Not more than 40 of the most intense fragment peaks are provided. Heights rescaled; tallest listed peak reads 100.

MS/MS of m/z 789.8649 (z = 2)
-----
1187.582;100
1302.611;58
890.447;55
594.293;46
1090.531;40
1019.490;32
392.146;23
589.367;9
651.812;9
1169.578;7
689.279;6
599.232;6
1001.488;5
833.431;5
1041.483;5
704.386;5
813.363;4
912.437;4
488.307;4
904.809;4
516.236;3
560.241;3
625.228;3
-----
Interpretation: FEDPAEGEDTLVEK (confident)
Mods: none
Molecular formula: C68H103N15O28
Bond coverage: 8 of 13
Precursor neutral mass: 1577.715 Da
Residues the ladder does not order: F1-E2, D9-T10, L11-K14
Fragment matches:
- 1187.582: y11
- 1302.611: y12
- 890.447: y8
- 594.293: y11^2
- 1090.531: y10
- 1019.490: y9
- 392.146: b3
- 651.812: y12^2
- 1169.578: y11-18
- 689.279: b6
- 599.232: int PAEGED
- 1001.488: y9-18
- 833.431: y7
- 704.386: y6
- 488.307: y4
- 560.241: b5

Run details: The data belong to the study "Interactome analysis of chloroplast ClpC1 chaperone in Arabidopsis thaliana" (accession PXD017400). Species of origin: Arabidopsis thaliana. Proteolysis was carried out with trypsin. Measurements were performed with Q Exactive as the instrument.